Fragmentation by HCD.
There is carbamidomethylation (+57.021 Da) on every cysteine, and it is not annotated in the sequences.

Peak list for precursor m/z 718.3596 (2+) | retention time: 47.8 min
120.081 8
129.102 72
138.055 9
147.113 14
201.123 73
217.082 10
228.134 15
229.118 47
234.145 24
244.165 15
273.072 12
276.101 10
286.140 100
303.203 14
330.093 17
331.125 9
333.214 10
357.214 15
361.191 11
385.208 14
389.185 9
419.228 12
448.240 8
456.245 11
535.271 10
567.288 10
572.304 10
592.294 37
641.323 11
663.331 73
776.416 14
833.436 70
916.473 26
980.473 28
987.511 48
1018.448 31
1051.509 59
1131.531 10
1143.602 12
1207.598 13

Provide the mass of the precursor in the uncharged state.
1434.705 Da [(m/z − 1.00728) × 2].

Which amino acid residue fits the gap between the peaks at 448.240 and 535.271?
A residue mass of 87.032, that of serine (S), matches the observed gap of 87.031.

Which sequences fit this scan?
DIGVAM[+15.9949]GIAGSDVSK [99%]

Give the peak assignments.
  129.10 y1-H2O
  147.11 y1
  201.12 a2
  228.13 internal GVA
  229.12 b2
  234.15 y2
  276.10 internal AM[+15.9949]G
  286.14 b3
  331.13 internal AGSD
  333.21 y3
  357.21 a4
  385.21 b4
  389.19 internal AM[+15.9949]GI
  448.24 y4
  456.25 b5
  535.27 y5
  592.29 y6
  663.33 y7
  776.42 y8
  833.44 y9
  916.47 y10-CH4SO
  980.47 y10
  987.51 y11-CH4SO
  1051.51 y11
  1143.60 y13-CH4SO
  1207.60 y13

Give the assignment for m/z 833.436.
m/z: 833.436 | Ion: y9 | Description: the last 9 residues (GIAGSDVSK), charge 1+

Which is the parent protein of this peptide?
Sodium/potassium-transporting ATPase subunit alpha-1 (ATP1A1, P05023), residues 729 to 743; it is shared, with other genes numbering 1.

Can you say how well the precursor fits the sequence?
Calc. m/z 718.3585, error +1.5 ppm.